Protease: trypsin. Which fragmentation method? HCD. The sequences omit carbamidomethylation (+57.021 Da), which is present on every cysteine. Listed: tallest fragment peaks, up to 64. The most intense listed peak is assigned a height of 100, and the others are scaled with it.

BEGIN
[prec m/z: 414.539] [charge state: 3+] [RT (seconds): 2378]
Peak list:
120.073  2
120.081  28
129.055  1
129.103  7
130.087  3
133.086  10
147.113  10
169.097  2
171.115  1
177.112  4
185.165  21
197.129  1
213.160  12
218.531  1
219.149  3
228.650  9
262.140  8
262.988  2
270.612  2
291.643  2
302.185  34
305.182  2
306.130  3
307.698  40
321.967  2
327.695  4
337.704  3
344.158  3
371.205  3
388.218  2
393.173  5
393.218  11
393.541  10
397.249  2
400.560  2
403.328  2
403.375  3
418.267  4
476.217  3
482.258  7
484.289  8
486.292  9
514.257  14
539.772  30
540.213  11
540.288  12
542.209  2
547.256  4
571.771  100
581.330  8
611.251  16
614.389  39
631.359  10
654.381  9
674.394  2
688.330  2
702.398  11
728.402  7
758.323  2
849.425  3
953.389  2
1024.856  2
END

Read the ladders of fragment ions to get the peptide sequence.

Neutral mass 1240.595 Da (precursor m/z 414.539, 3+).

y ions in order from the C-terminus, measured from water plus a proton (19.018):
y1 147.113: +128.095 = K
y2 262.140: +115.027 = D
y4 540.213: +278.073 = a gap, perhaps D + Y, or M + M(+15.99)
y5 611.251: +71.038 = A
y6 758.323: +147.072 = F
The gap from the last y ion to the whole peptide (MH+) is 483.28, which corresponds to a gap that this step does not resolve

From the N-terminus, the b series, with one proton (1.007) as its origin:
b 371.205: +370.198 = a gap that this step does not resolve
b 484.289: +113.084 = L/I
b 631.359: +147.070 = F
b 702.398: +71.039 = A
b 849.425: +147.027 = M(+15.99)
Spacing between the final b ion and MH+ minus water: 374.17 = a gap that this step does not resolve

b 849.425 plus y 262.140 differs from the neutral mass plus two protons by 131.04 = M

Partial sequence: [gap 370.198]LFAM[Oxidation]MDK. Leu and Ile weigh the same, so both are written L.

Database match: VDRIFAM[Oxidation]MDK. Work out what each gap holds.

370.198: VDR, 370.196 by calculation
Peptide mass: 1240.594 Da (calculated).

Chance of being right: 0.95
Identified fragments: 120.081 immonium F, 129.103 y1-H2O, 130.087 y1-NH3, 147.113 y1, 262.140 y2, 270.612 y4++, 306.130 y5++, 371.205 b3, 476.217 y4-CH4SO, 482.258 y8-CH4SO++, 484.289 b4, 514.257 y8++, 539.772 y9-CH4SO++, 540.213 y4, 547.256 y5-CH4SO, 571.771 y9++, 611.251 y5, 631.359 b5, 674.394 a6, 702.398 b6, 758.323 y6, 849.425 b7